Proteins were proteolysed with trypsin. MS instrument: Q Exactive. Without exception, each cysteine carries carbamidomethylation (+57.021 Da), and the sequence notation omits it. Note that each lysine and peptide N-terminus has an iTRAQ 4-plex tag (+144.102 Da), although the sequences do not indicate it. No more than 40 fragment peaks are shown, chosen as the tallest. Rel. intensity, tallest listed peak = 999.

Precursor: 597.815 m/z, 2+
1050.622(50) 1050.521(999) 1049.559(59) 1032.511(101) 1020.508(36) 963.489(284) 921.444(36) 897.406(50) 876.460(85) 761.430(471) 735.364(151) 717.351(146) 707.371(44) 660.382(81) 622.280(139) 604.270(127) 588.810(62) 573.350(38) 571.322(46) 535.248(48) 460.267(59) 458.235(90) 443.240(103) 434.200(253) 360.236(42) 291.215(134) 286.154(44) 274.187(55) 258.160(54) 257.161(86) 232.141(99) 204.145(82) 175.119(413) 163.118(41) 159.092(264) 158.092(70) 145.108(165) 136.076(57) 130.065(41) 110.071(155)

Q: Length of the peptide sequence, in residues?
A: Peptide length = 9 residues.

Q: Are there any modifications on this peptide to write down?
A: None.

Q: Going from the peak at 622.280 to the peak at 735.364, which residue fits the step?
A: Taking the difference yields 113.084, in agreement with leucine or isoleucine (L/I), residue mass 113.084.

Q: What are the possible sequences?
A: SSDTSLWVR [firm, 99%]

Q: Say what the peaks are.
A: y6 at 761.430, y1 at 175.119, y8 at 963.489, imm. W at 159.092, b3 at 434.200, whole tag at 145.108, b6 at 735.364, b6-H2O at 717.351, b5 at 622.280, b5-H2O at 604.270, y3-NH3 at 443.240, b1 at 232.141, y2-NH3 at 257.161, y7 at 876.460, a1 at 204.145, y5 at 660.382, y1-NH3 at 158.092, prec-H2O^2 at 588.810, y3 at 460.267, y2 at 274.187, internal WV-CO at 258.160, b4 at 535.248, a6 at 707.371, internal WV at 286.154, y4 at 573.350, b8 at 1020.508, b7 at 921.444

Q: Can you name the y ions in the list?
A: y1, y2, y3, y4, y5, y6, y7 and y8.

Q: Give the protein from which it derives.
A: CMP-sialic acid transporter (Slc35a1, Q61420), residues 201 to 209.

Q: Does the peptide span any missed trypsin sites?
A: None.

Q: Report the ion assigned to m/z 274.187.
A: What appears at m/z 274.187 is y2, namely the last 2 residues (VR), charge 1+.